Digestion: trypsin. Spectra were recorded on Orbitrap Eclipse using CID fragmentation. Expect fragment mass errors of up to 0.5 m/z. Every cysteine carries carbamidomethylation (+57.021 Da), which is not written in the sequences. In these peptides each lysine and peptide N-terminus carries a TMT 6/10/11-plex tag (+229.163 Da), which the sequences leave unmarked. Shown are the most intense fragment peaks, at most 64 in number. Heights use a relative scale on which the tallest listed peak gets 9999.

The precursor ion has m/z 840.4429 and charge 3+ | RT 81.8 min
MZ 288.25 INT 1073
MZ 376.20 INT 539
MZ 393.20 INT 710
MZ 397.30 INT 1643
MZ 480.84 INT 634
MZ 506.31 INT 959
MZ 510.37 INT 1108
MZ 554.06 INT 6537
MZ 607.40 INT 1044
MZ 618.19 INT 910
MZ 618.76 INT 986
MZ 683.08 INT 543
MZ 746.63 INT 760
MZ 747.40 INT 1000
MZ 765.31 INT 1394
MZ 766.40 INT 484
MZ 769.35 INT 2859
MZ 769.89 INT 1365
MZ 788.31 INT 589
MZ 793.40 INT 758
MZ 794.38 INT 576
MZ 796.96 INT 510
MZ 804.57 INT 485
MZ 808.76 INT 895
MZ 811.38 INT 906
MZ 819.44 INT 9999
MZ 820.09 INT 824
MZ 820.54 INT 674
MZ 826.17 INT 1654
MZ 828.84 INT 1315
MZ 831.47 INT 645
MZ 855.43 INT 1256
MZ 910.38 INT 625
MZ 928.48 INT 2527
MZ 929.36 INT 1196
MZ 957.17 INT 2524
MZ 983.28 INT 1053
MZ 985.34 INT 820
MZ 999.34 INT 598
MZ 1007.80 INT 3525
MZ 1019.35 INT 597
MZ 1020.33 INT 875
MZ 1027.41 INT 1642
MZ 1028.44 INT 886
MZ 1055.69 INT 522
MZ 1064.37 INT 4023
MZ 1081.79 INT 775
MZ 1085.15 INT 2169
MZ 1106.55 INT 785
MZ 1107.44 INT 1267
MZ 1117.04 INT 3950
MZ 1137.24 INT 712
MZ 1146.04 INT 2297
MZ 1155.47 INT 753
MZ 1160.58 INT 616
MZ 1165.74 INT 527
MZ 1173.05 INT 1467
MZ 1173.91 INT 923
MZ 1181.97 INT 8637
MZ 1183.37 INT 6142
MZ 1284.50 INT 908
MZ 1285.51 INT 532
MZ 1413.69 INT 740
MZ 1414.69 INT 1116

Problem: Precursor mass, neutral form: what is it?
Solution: The m/z less the proton mass (1.00728), all multiplied by 3, is 2518.307 Da.

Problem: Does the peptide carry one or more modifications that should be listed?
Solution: The answer is no.

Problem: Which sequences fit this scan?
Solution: YLTGTYVQEESPEGGRFK 99%

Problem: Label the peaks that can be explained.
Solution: 376.20 [y1], 393.20 [b1], 397.30 [y5^2], 506.31 [b2], 510.37 [y7^2], 554.06 [y8^2], 607.40 [b3], 618.76 [y9^2], 683.08 [y10^2], 765.31 [b5], 766.40 [b5 M+1], 793.40 [y5], 910.38 [b6-H2O], 928.48 [b6 or y14^2], 957.17 [y15^2], 1007.80 [y16^2], 1019.35 [y7], 1027.41 [b7], 1028.44 [b7 M+1], 1064.37 [y17^2], 1106.55 [y8], 1155.47 [b8], 1284.50 [b9], 1285.51 [b9 M+1], 1413.69 [b10]

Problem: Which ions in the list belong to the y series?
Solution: y1, y5, y7, y8, y9, y10, y15, y16 and y17.

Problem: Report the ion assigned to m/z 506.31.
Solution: What appears at m/z 506.31 is b2, namely the first 2 residues (YL), charge 1+.